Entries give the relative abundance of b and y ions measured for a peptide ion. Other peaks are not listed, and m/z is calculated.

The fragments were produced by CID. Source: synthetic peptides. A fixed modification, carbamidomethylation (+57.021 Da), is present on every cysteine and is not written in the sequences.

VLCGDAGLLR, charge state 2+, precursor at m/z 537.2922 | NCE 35
[175.119, 21] y1 | [213.160, 162] b2 | [265.176, 1] y5^2 | [288.203, 58] y2 | [351.201, 1] y7^2 | [373.190, 223] b3 | [401.287, 21] y3 | [430.212, 17] b4
[431.216, 1000] y8^2 | [458.309, 114] y4 | [487.758, 172] y9^2 | [529.346, 103] y5 | [545.239, 22] b5 | [616.276, 59] b6 | [644.373, 43] y6 | [673.297, 13] b7
[701.394, 469] y7 | [786.381, 36] b8 | [861.425, 870] y8 | [899.466, 34] b9 | [974.509, 10] y9

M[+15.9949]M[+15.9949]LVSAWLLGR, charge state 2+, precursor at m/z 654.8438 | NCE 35
[232.140, 209] y2 | [295.078, 203] b2 | [345.224, 255] y3 | [358.216, 16] y6^2 | [408.162, 326] b3 | [451.266, 99] y8^2 | [458.309, 325] y4 | [507.231, 518] b4
[581.326, 310] y10^2 | [594.263, 261] b5 | [644.388, 366] y5 | [665.300, 82] b6 | [715.425, 278] y6 | [802.457, 1000] y7 | [851.379, 205] b7 | [901.525, 647] y8
[964.463, 111] b8 | [1014.609, 423] y9 | [1077.547, 193] b9 | [1134.569, 110] b10 | [1161.645, 162] y10

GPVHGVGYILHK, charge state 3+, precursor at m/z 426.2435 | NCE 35
[147.113, 105] y1 | [155.081, 121] b2 | [196.108, 19] b4^2 | [199.132, 63] y3^2 | [254.150, 64] b3 | [255.674, 169] y4^2 | [274.153, 80] b6^2 | [284.172, 172] y2
[302.664, 49] b7^2 | [337.205, 300] y5^2 | [365.716, 372] y6^2 | [384.195, 275] b8^2 | [391.209, 238] b4 | [397.256, 832] y3 | [415.250, 178] y7^2 | [440.737, 96] b9^2
[443.761, 229] y8^2 | [448.230, 58] b5 | [510.340, 553] y4 | [512.290, 1000] y9^2 | [547.299, 310] b6 | [561.825, 808] y10^2 | [565.809, 276] b11^2 | [604.320, 185] b7
[610.351, 46] y11^2 | [673.403, 74] y5 | [730.425, 218] y6 | [767.383, 393] b8 | [829.493, 17] y7 | [880.468, 31] b9 | [886.515, 34] y8 | [993.552, 22] b10

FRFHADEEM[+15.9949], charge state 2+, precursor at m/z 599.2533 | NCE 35
[295.096, 119] y2 | [304.177, 95] b2 | [330.174, 6] b5^2 | [374.134, 40] y6^2 | [387.688, 229] b6^2 | [424.138, 44] y3 | [451.245, 101] b3 | [452.209, 181] b7^2
[516.730, 1000] b8^2 | [525.719, 64] y8^2 | [539.165, 193] y4 | [588.304, 490] b4 | [610.202, 98] y5 | [659.341, 448] b5 | [747.261, 78] y6 | [774.368, 447] b6
[894.330, 159] y7 | [903.411, 350] b7 | [1032.453, 401] b8 | [1050.431, 14] y8

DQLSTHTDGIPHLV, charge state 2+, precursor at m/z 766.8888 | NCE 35
[231.170, 6] y2 | [244.093, 25] b2 | [357.177, 25] b3 | [368.229, 34] y3 | [426.235, 11] y8^2 | [444.209, 14] b4 | [465.282, 563] y4 | [534.751, 10] b10^2
[578.366, 34] y5 | [583.278, 52] b11^2 | [588.804, 12] y11^2 | [635.388, 126] y6 | [645.346, 89] y12^2 | [651.807, 478] b12^2 | [682.315, 41] b6 | [708.349, 747] b13^2
[709.375, 195] y13^2 | [750.414, 101] y7 | [783.363, 41] b7 | [851.462, 68] y8 | [898.390, 210] b8 | [955.412, 49] b9 | [988.521, 96] y9 | [1068.496, 1000] b10
[1089.569, 74] y10 | [1165.548, 47] b11 | [1176.601, 120] y11 | [1289.685, 21] y12 | [1302.607, 48] b12

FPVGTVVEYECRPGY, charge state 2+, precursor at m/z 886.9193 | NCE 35
[336.155, 85] y3 | [344.197, 50] b3 | [401.218, 26] b4 | [492.257, 87] y4 | [502.266, 46] b5 | [537.221, 4] y8^2 | [586.756, 4] y9^2 | [601.334, 126] b6
[636.290, 12] y10^2 | [652.287, 308] y5 | [700.403, 72] b7 | [715.324, 7] y12^2 | [719.345, 101] b12^2 | [764.859, 22] y13^2 | [767.872, 19] b13^2 | [781.330, 259] y6
[796.382, 71] b14^2 | [813.385, 210] y14^2 | [829.445, 120] b8 | [944.393, 495] y7 | [992.509, 42] b9 | [1073.436, 694] y8 | [1121.551, 90] b10 | [1172.504, 1000] y9
[1271.573, 279] y10 | [1281.582, 30] b11 | [1372.620, 109] y11 | [1429.642, 448] y12 | [1437.683, 194] b12 | [1528.710, 147] y13 | [1625.763, 5] y14

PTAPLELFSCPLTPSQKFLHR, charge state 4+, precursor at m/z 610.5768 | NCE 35
[175.119, 1] y1 | [191.448, 1] y4^3 | [199.108, 4] b2 | [213.135, 6] y3^2 | [234.147, 3] y5^3 | [270.145, 8] b3 | [312.178, 4] y2 | [338.194, 2] y8^3
[367.198, 6] b4 | [425.262, 5] y3 | [480.282, 35] b5 | [506.788, 82] y8^2 | [524.277, 63] y13^3 | [557.312, 27] y9^2 | [572.330, 7] y4 | [609.324, 1] b6
[610.994, 1] y15^3 | [654.008, 14] y16^3 | [662.380, 1000] y11^2 | [691.703, 3] y17^3 | [700.425, 9] y5 | [722.408, 203] b7 | [742.396, 219] y12^2 | [747.733, 13] y19^3
[755.729, 8] b20^3 | [785.912, 379] y13^2 | [828.484, 4] y6 | [859.446, 119] y14^2 | [869.477, 68] b8 | [915.988, 27] y15^2 | [934.485, 1] b17^2 | [956.509, 16] b9
[980.509, 3] y16^2 | [1008.019, 2] b18^2 | [1012.569, 6] y8 | [1113.616, 1] y9 | [1116.539, 16] b10 | [1213.592, 1] b11 | [1226.700, 1] y10 | [1323.753, 1] y11